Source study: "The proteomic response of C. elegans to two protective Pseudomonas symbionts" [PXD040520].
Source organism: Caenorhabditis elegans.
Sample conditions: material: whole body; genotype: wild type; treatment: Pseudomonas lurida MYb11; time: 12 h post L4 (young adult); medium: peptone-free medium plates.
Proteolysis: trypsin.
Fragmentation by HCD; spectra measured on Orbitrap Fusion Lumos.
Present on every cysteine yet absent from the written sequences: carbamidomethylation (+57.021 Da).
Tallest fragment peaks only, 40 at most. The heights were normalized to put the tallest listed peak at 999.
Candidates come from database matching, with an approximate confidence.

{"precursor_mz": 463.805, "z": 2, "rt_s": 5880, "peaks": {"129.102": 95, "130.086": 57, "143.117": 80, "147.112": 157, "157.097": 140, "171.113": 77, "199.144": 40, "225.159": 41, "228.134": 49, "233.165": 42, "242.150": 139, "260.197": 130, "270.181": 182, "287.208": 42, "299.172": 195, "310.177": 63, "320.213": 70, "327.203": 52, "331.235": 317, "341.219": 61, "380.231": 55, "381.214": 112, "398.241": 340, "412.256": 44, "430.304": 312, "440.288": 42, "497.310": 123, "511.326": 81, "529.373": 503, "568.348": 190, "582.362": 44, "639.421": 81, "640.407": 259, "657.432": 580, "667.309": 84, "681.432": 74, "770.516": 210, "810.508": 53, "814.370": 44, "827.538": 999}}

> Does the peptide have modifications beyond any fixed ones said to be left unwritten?
Modifications to report: none.

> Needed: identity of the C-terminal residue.
K, that is, lysine.

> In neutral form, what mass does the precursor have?
Take the m/z, subtract 1.00728, multiply what remains by 2, and you get 925.595 Da.

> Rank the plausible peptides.
VGLQVVAIK (confidence 99%)

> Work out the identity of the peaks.
129.102 [a_2]; 130.086 [y_1-NH3]; 143.117 [internal GL-CO]; 147.112 [y_1]; 157.097 [b_2]; 171.113 [internal GL]; 199.144 [internal VV]; 228.134 [internal QV]; 242.150 [internal LQ]; 260.197 [y_2]; 270.181 [b_3]; 299.172 [internal GLQ]; 327.203 [internal QVV]; 331.235 [y_3]; 341.219 [internal LQV]; 380.231 [b_4-H2O]; 381.214 [b_4-NH3]; 398.241 [b_4]; 430.304 [y_4]; 440.288 [internal LQVV]; 497.310 [b_5]; 529.373 [y_5]; 640.407 [y_6-NH3]; 657.432 [y_6]; 770.516 [y_7]; 810.508 [y_8-NH3]; 827.538 [y_8]

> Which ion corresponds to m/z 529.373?
The peak at m/z 529.373 is the ion y_5, which here means the last 5 residues (VVAIK), charge 1+.

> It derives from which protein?
Chaperonin homolog Hsp-60, mitochondrial (hsp-60, P50140), residues 284 to 292; number of other genes with the same peptide: 1.

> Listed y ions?
y1, y2, y3, y4, y5, y6, y7 and y8.

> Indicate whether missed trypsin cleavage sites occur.
None present.